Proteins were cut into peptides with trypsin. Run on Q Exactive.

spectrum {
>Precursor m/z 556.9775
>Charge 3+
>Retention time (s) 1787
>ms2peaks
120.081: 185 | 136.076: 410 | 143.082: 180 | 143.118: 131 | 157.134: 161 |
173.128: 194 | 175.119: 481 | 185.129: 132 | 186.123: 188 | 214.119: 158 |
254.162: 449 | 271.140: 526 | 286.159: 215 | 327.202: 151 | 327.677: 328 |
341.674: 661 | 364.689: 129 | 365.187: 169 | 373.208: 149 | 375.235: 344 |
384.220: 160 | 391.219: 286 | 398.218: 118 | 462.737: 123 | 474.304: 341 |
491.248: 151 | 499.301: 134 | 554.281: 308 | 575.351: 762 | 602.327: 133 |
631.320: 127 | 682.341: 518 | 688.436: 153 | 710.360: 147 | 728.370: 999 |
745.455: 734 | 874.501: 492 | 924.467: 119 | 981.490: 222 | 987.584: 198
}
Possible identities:
1) RPHYQLEGLTVSLR - secure
Elemental formula: C74H121N23O21; Mass error: -0.0 ppm; Termini: one end was not made by the enzyme; Order not fixed by the main ion series: R1-P2, S12-L13
Fragment ions:
immonium Y: 136.076
y1: 175.119
b2: 254.162
b5^2: 341.674
b3-H2O: 373.208
y3: 375.235
b3: 391.219
b6^2: 398.218
b7^2: 462.737
y4: 474.304
b8^2: 491.248
b4: 554.281
y5: 575.351
b5: 682.341
y6: 688.436
y7: 745.455
y8: 874.501
b7: 924.467
b8: 981.490
y9: 987.584